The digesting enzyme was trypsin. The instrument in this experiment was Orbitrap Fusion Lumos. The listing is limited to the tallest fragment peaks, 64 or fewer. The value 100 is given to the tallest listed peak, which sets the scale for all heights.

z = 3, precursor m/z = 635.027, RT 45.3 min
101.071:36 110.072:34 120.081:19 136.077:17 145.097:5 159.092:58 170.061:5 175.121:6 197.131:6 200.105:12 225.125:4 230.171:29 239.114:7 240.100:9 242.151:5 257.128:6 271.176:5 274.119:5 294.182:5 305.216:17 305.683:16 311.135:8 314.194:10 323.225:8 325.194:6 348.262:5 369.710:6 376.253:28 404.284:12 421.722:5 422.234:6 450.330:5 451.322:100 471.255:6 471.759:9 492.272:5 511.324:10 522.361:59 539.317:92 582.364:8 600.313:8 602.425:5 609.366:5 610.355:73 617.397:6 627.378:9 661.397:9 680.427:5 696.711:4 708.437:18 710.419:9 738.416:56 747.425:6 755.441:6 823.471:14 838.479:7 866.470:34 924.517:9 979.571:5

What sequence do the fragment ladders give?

Converting the precursor at m/z 635.027 (3+) to neutral mass gives 1902.059 Da.

y series, C-terminal end first, starting from the mass of water plus a proton (19.018):
y1 451.322: +432.304 = K(+304.21)
y2 522.361: +71.039 = A
y3 708.437: +186.076 = W
y4 823.471: +115.034 = D
y5 924.517: +101.046 = T
Subtracting the last y ion from MH+: 978.55 = a gap, left open

The b-ion series, read from the N-terminus, with a start of 1.007 (one proton):
b1 376.253: +375.246 = A with the terminal +304.21
b2 539.317: +163.064 = Y
b3 610.355: +71.038 = A
b4 738.416: +128.061 = Q
b5 866.470: +128.054 = Q

Between the cleavages of b 866.470 and y 924.517, by the precursor mass: 113.09 = L/I

Matched to [TMTpro]-AYAQQLTDWAK[TMTpro], 1902.050 Da calc. These steps cannot tell L from I.

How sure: 0.99
Peak identities: 101.071 immonium Q | 136.077 immonium Y | 159.092 immonium W | 200.105 int. AQ | 242.151 int. QL | 257.128 int. QQ | 305.216 whole tag | 348.262 a1 | 376.253 b1 | 451.322 y1 | 511.324 a2 | 522.361 y2 | 539.317 b2 | 582.364 a3 | 610.355 b3 | 708.437 y3 | 710.419 a4 | 738.416 b4 | 823.471 y4 | 838.479 a5 | 866.470 b5 | 924.517 y5